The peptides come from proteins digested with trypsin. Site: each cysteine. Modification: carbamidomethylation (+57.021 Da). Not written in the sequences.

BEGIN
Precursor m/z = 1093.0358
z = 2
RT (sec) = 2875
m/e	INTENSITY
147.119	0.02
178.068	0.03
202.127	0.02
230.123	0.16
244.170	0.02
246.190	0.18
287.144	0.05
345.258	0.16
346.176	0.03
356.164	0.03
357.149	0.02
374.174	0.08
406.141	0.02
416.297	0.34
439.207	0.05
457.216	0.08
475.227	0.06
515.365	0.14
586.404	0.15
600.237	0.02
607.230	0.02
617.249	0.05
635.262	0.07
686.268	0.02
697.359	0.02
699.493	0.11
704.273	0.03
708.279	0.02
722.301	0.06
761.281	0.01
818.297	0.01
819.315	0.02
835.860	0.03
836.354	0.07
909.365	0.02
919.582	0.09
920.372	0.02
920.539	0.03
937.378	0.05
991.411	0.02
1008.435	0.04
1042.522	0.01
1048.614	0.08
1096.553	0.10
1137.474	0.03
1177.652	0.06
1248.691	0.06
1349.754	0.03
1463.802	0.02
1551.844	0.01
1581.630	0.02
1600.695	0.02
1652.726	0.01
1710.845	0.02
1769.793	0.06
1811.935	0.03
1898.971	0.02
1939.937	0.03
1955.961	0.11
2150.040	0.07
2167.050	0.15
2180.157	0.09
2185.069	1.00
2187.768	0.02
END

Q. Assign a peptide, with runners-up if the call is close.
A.
* TQGSTCSNTAEEGYLAVAVVK: secure

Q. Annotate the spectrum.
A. 147.119: y1, 246.190: y2, 345.258: y3, 416.297: y4, 515.365: y5, 586.404: y6, 699.493: y7, 919.582: y9, 1048.614: y10, 1177.652: y11, 1248.691: y12, 1349.754: y13, 1463.802: y14, 1710.845: y16, 1811.935: y17, 1898.971: y18, 1955.961: y19, 1042.522: y20^2+, 230.123: b2, 287.144: b3, 374.174: b4, 475.227: b5, 635.262: b6, 722.301: b7, 836.354: b8, 937.378: b9, 1008.435: b10, 1137.474: b11, 1769.793: b17, 1939.937: b19, 356.164: b4-H2O, 357.149: b4-NH3, 457.216: b5-H2O, 617.249: b6-H2O, 704.273: b7-H2O, 819.315: b8-NH3, 920.372: b9-NH3, 991.411: b10-NH3, 1581.630: b15-H2O, 1652.726: b16-H2O, 202.127: a2, 346.176: a4, 2185.069: precursor

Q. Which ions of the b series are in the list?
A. b2, b3, b4, b5, b6, b7, b8, b9, b10, b11, b17 and b19.

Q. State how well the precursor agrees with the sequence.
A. +9.2 ppm, based on a calculated m/z of 1093.0257.

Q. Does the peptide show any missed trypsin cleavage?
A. No site was missed.

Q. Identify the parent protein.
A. Serotransferrin (INHCA, A0A8C0TKF4), residues 487 to 507; number of other genes with the same peptide: 1.